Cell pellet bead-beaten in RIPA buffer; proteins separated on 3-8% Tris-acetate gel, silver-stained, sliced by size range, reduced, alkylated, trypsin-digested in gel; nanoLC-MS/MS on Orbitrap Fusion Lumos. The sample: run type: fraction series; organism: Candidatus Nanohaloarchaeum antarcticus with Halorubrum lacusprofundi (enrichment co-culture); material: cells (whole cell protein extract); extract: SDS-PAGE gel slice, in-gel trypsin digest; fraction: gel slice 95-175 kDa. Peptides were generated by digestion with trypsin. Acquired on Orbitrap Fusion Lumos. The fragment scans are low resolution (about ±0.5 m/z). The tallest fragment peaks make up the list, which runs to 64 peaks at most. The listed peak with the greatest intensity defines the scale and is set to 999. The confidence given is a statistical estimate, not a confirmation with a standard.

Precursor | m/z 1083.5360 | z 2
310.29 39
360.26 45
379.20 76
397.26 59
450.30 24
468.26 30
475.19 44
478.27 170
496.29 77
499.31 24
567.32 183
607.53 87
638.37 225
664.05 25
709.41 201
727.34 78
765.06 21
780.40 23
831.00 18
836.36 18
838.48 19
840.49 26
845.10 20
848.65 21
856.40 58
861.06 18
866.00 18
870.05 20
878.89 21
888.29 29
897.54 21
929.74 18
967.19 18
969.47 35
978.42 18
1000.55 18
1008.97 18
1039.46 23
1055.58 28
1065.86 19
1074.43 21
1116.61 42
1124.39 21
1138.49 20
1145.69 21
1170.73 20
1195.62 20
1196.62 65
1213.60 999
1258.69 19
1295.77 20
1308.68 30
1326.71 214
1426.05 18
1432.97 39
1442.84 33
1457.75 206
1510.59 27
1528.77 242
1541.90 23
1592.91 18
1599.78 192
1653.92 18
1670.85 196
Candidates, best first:
- (pyro)-QVVSVAAAMIPFLEHDDANR: 0.99
PTMs: cyclisation to pyroglutamate on the N-terminus
Theoretical neutral mass: 2165.0575 Da
Intensity explained: 83%
Backbone bonds with an ion: 14 of 19
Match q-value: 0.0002
Observed mass: 2165.057 Da
Ion assignments: 310.29 [b(3)], 360.26 [y(3)], 379.20 [b(4)-H2O], 397.26 [b(4)], 468.26 [a(5)], 475.19 [y(4)], 478.27 [b(5)-H2O], 496.29 [b(5)], 567.32 [b(6)], 607.53 [y(10)^2], 638.37 [b(7)], 664.05 [y(11)^2], 709.41 [b(8)], 727.34 [y(6)], 765.06 [y(13)^2], 840.49 [b(9)], 856.40 [y(7)], 969.47 [y(8)], 1116.61 [y(9)], 1195.62 [y(10)-H2O], 1196.62 [y(10)-NH3], 1213.60 [y(10)], 1308.68 [y(11)-H2O], 1326.71 [y(11)], 1457.75 [y(12)], 1528.77 [y(13)], 1599.78 [y(14)], 1670.85 [y(15)]